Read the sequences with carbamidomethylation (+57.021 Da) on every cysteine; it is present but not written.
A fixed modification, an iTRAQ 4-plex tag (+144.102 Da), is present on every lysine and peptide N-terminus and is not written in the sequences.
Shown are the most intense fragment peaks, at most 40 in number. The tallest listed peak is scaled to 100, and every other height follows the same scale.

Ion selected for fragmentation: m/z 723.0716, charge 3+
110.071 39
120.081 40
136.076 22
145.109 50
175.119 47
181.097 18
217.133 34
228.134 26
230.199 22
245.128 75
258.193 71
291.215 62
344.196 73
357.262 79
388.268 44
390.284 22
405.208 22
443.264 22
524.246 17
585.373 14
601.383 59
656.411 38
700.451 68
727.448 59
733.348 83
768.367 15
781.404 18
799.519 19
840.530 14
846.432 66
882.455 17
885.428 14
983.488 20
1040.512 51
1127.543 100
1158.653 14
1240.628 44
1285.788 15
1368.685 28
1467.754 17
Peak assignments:
- 175.119: y1 +R
- 405.208: y3 +TE
- 733.348: y6 +AQE
- 846.432: y7 +L
- 983.488: y8 +H
- 1040.512: y9 +G
- 1127.543: y10 +S
- 1240.628: y11 +L
- 1368.685: y12 +Q
- 1467.754: y13 +V
- 258.193: b1 +L
- 357.262: b2 +V
- 601.383: b4 +PF
- 700.451: b5 +V
- 799.519: b6 +V
- 230.199: a1
- 217.133: PF-28 internal
- 228.134: VQ internal
- 245.128: PF internal
- 344.196: VPF internal
- 443.264: VPFV internal
- 110.071: imm H
- 120.081: imm F
- 145.109: whole tag
First choice: LVPFVVQLSGHLAQETER
Assignment confidence: 99%
Competing matches: n/a
PTMs: only the fixed ones
Elemental formula: C95[13C]3H159N26[15N]O28
Calculated monoisotopic mass: 2166.1919 Da
Share of listed intensity explained: 74%
Bond coverage: 13 of 17
Measured neutral mass: 2166.193 Da

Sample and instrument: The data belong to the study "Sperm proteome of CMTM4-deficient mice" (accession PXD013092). The sample under study is from Mus musculus. Protein digestion was performed with trypsin. Data were collected on Q Exactive.